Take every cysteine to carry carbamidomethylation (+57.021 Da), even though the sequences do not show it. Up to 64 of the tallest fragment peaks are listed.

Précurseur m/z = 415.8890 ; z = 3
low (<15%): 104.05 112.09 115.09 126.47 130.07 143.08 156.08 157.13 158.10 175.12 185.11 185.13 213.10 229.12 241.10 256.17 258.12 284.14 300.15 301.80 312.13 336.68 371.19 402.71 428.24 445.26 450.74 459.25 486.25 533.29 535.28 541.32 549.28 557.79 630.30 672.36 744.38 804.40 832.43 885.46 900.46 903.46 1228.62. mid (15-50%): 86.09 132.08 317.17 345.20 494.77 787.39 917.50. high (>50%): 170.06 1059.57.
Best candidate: WAALDMINRR, 99%
PTMs: none; Formula: C54H88N18O14S; Theoretical neutral mass: 1244.6448 Da; Intensity explained: 59%; Cleavages seen: 7 of 9; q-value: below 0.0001; Source protein: Acetyl-CoA hydrolase (SMACR_09176, A0A8S8ZFY2); Residues: 88-97; Neutral mass: 1244.645 Da; Order not shown by the fragments: M6-I7, N8-R9
Assignments:
- imm L/I, 86.09
- imm M, 104.05
- imm R-NH3, 112.09
- internal-AA-CO, 115.09
- internal-AA, 143.08
- internal-AL-CO, 157.13
- y1, 175.12
- internal-AL, 185.13
- internal-LD, 229.12
- internal-AAL, 256.17
- b2, 258.12
- internal-ALD, 300.15
- y5-NH3²⁺, 336.68
- y5²⁺, 345.20
- internal-AALD, 371.19
- y6²⁺, 402.71
- y3-NH3, 428.24
- y3, 445.26
- y7-NH3²⁺, 450.74
- y7²⁺, 459.25
- y8-NH3²⁺, 486.25
- y8²⁺, 494.77
- y4-NH3, 541.32
- y5-NH3, 672.36
- y6-NH3, 787.39
- y7, 917.50
- y9, 1059.57

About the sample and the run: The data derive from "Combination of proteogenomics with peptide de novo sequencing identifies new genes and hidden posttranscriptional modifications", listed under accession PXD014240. The sample was taken from Sordaria macrospora. The peptides result from digestion with trypsin.